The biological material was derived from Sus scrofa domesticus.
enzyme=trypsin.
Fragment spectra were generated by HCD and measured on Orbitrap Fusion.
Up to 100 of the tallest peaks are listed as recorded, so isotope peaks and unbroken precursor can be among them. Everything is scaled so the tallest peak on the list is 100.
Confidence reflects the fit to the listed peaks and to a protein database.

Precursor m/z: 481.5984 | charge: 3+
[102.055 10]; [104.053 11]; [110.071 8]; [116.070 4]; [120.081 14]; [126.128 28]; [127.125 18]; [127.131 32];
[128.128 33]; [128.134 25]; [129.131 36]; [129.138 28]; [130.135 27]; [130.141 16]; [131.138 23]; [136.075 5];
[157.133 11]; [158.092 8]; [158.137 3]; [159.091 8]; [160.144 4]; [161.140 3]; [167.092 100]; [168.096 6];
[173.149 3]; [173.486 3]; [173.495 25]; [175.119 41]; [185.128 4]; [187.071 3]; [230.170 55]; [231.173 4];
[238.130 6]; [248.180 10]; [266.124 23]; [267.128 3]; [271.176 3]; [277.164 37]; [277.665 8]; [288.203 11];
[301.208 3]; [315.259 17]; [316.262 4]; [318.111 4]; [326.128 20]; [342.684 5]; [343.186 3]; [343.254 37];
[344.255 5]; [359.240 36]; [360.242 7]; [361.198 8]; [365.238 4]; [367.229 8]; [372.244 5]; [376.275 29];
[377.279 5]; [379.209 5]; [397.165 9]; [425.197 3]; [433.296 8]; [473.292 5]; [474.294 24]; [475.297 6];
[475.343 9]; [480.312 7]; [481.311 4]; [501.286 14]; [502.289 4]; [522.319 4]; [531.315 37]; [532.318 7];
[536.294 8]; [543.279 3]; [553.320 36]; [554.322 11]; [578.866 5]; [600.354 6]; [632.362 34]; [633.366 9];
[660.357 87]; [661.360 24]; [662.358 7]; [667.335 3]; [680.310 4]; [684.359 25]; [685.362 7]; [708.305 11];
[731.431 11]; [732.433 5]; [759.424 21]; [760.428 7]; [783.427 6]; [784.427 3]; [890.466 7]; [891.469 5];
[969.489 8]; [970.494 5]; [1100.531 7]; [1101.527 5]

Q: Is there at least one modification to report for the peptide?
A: Yep: a TMT 6/10/11-plex tag on the N-terminus and carbamidomethylation on H7.

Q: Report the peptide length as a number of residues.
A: Its length is 10 residues.

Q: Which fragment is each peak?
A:
175.119: y1 +R
288.203: y2 +L
359.240: y3 +A
553.320: y4 +H[Carbamidomethyl]
277.164: y4^2
684.359: y5 +M
342.684: y5^2
783.427: y6 +V
969.489: y8 +GE
1100.531: y9 +M
343.254: b1 +[TMT6plex]-I
474.294: b2 +M
531.315: b3 +G
660.357: b4 +E
759.424: b5 +V
890.466: b6 +M
158.092: y1-NH3
271.176: y2-NH3
536.294: y4-NH3
667.335: y5-NH3
315.259: a1
632.362: a4
731.431: a5
157.133: int(AL-CO)
185.128: int(AL)
187.071: int(GE)
238.130: int(H[Carbamidomethyl]A-CO)
266.124: int(H[Carbamidomethyl]A)
318.111: int(MGE)
326.128: int(MH[Carbamidomethyl])
379.209: int(H[Carbamidomethyl]AL)
397.165: int(MH[Carbamidomethyl]A)
425.197: int(VMH[Carbamidomethyl])
102.055: Imm-E
104.053: Imm-M
110.071: Imm-H
230.170: tag ion
126.128: reporter ion
127.125: reporter ion
127.131: reporter ion
128.128: reporter ion
128.134: reporter ion
129.131: reporter ion
129.138: reporter ion
130.135: reporter ion
130.141: reporter ion
131.138: reporter ion
158.137: int(AL-CO) 13C
231.173: tag ion 13C
267.128: int(H[Carbamidomethyl]A) 13C
277.665: y4^2 13C
316.262: a1 13C
343.186: y5^2 13C
344.255: b1 13C
360.242: y3 13C
475.297: b2 13C
532.318: b3 13C
554.322: y4 13C
633.366: a4 13C
661.360: b4 13C
662.358: b4 13C2
685.362: y5 13C
732.433: a5 13C
760.428: b5 13C
784.427: y6 13C
891.469: b6 13C
970.494: y8 13C
1101.527: y9 13C

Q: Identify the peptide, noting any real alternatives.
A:
1) [TMT6plex]-IMGEVMH[Carbamidomethyl]ALR, 90%

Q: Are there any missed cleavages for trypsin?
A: None present.

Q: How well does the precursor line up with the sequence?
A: A theoretical m/z of 481.5985 puts the error at -0.2 ppm.

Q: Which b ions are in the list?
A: b1, b2, b3, b4, b5 and b6.

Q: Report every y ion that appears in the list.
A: y1, y2, y3, y4, y5, y6, y8 and y9.